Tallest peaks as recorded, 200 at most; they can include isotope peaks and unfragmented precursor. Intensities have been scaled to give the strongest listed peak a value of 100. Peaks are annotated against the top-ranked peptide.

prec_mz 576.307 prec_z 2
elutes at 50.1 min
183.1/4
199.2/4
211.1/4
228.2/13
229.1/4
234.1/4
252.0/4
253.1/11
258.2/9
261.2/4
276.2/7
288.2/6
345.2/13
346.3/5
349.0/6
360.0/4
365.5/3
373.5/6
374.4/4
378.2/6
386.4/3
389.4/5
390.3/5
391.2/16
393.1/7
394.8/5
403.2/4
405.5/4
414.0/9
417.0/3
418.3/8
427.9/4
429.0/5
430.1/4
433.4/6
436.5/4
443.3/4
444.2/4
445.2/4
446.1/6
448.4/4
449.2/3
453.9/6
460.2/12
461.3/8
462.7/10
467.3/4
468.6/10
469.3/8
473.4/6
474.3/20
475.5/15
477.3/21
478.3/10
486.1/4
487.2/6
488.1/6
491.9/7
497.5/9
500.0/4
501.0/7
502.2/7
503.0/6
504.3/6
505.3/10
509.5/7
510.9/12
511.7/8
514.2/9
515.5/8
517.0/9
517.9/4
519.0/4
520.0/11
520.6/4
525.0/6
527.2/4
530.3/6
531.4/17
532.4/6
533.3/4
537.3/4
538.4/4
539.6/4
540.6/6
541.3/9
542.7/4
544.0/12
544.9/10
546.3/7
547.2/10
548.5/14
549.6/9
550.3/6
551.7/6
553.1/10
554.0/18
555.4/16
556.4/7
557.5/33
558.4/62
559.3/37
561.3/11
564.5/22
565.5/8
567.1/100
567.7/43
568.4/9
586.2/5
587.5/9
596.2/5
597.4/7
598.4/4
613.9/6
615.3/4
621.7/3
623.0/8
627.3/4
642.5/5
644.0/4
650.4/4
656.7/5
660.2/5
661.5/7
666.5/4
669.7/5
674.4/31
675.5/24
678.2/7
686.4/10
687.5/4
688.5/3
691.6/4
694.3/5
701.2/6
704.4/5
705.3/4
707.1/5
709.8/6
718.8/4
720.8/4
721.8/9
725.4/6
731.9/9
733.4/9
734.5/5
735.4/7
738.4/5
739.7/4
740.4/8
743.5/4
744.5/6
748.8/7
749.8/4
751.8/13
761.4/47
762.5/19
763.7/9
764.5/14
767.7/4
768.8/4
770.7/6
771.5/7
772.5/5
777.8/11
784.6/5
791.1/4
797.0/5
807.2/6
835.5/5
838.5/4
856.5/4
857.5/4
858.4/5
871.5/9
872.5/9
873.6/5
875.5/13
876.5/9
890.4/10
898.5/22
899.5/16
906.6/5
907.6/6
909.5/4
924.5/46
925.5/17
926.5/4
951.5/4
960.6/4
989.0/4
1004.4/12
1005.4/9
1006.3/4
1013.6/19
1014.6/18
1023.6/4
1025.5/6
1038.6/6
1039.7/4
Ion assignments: 288.2 -> y2 +LR | 345.2 -> y3 +G | 474.3 -> y4 +E | 587.5 -> y5 +I | 674.4 -> y6 +S | 761.4 -> y7 +S | 924.5 -> y8 +Y | 520.0 -> y9 2+ +N | 228.2 -> b2 +IN | 391.2 -> b3 +Y | 478.3 -> b4 +S | 211.1 -> b2-NH3 | 460.2 -> b4-H2O | 547.2 -> b5-H2O | 567.1 -> precursor-H2O 2+ | 762.5 -> y7 isotope | 925.5 -> y8 isotope
Candidates, best first:
1. INYSSIEGLR, probability 99%
Modified residues: none; Calculated mass: 1150.5982 Da; Cleavages seen: 8 of 9; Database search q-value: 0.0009; Protein's organism: Clostridioides difficile; Neutral mass: 1150.599 Da; Order taken from the database: L9-R10

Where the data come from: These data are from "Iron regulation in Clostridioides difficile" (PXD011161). Origin (species): Clostridioides difficile 050-P50-2011. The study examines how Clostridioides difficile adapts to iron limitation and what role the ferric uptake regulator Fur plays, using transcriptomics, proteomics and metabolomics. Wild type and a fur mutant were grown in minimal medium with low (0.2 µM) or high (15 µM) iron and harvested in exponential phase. Cells lysed by sonication in urea/thiourea/CHAPS buffer, acetone precipitation, SDS-PAGE with lanes cut into 10 slices, in-gel trypsin digestion; nanoLC (self-packed C18, 80 min acetic acid/acetonitrile gradient) on an Orbitrap Elite. Sample conditions: material: cells (cytoplasmic proteome); genotype: wild type; treatment: high iron; dose: 15 µM iron; time: exponential growth phase; medium: Clostridium difficile minimal medium (CDMM). The protease here was trypsin. Instrument: LTQ Orbitrap Elite (fragmentation by CID). Fragment m/z values are accurate only to about 0.5.